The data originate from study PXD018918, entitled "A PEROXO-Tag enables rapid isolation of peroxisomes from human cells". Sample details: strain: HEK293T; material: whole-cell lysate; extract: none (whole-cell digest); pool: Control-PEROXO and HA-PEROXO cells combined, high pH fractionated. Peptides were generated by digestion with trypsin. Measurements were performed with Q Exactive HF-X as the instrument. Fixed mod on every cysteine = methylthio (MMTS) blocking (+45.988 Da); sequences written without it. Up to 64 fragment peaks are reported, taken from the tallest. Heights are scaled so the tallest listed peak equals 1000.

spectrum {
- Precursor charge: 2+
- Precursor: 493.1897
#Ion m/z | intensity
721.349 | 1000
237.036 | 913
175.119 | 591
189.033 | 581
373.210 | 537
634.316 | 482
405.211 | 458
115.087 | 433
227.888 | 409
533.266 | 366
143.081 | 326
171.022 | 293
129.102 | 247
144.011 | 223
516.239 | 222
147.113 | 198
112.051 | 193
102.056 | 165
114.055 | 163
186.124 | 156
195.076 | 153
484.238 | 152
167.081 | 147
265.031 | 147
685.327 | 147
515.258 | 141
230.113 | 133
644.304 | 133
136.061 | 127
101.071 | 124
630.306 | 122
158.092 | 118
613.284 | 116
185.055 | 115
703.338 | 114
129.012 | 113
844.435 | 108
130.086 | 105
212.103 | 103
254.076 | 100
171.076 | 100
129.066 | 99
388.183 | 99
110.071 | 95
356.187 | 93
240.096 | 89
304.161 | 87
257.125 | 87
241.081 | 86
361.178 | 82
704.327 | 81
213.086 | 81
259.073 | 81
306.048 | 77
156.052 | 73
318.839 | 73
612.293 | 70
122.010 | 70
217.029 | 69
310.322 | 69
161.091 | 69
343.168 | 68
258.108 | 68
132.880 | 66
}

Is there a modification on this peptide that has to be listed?
The answer is no.

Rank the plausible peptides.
{"DCSTQTER": "99%"}

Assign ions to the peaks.
101.071: Q immonium
102.056: E immonium
158.092: y1-17
175.119: y1
237.036: a2
265.031: b2
304.161: y2
361.178: y6^2+
388.183: y3-17
405.211: y3
515.258: y4-18
516.239: y4-17
533.266: y4
634.316: y5
703.338: y6-18
704.327: y6-17
721.349: y6

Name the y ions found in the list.
y1, y2, y3, y4, y5 and y6.

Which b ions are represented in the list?
b2.